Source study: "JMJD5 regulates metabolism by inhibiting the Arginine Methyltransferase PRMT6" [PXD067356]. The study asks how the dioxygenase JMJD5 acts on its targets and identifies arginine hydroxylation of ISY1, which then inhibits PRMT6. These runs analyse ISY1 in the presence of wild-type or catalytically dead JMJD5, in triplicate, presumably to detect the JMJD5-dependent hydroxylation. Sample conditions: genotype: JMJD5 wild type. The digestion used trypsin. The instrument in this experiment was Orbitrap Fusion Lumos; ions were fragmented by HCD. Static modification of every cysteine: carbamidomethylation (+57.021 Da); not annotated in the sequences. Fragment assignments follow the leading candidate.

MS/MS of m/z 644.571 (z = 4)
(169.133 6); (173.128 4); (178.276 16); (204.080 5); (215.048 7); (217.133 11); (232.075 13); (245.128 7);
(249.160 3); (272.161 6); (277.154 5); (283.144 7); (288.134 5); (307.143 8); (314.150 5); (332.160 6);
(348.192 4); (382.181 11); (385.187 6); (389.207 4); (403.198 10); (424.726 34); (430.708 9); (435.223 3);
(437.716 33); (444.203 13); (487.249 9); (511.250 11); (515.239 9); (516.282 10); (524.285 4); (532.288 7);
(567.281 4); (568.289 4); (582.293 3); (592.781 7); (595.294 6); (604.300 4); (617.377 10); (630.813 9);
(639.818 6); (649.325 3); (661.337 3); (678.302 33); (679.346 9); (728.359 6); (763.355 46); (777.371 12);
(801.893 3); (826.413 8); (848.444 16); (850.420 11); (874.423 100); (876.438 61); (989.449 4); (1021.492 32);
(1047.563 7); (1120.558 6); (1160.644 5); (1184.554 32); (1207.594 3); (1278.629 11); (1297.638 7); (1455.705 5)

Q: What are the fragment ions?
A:
  307.143 y2 +CK
  444.203 y3 +H
  515.239 y4 +A
  678.302 y5 +Y
  777.371 y6 +V
  874.423 y7 +P
  437.716 y7++
  1021.492 y8 +F
  511.250 y8++
  1184.554 y9 +Y
  592.781 y9++
  1297.638 y10 +I
  649.325 y10++
  1455.705 y12 +SA
  728.359 y12++
  801.893 y13++ +F
  850.420 y14++ +P
  567.281 y14+++
  232.075 b2 +AC
  763.355 b6
  382.181 b6++
  876.438 b7 +I
  487.249 b8++ +P
  1120.558 b9 +F
  1207.594 b10 +S
  604.300 b10++
  1278.629 b11 +A
  639.818 b11++
  595.294 b10-H2O++
  630.813 b11-H2O++
  204.080 a2
  848.444 a7
  217.133 int. PF-CO
  245.128 int. PF
  249.160 int. IY-CO
  272.161 int. SAI
  277.154 int. IY
  314.150 int. PFS-H2O
  332.160 int. PFS
  348.192 int. AIY
  403.198 int. PFSA
  435.223 int. SAIY
  516.282 int. PFSAI
  532.288 int. FLRD
  568.289 int. PVYAH
  679.346 int. PFSAIY

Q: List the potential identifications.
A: ACFLRDIPFSAIYFPVYAHCK
Match confidence: 0.99

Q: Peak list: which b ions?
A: b2, b6, b7, b8, b9, b10 and b11.

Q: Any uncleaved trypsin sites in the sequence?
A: Number missed: 1, directly after R5.

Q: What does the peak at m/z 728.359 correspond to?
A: That peak, m/z 728.359, is y12++: the last 12 residues (SAIYFPVYAHCK), charge 2+.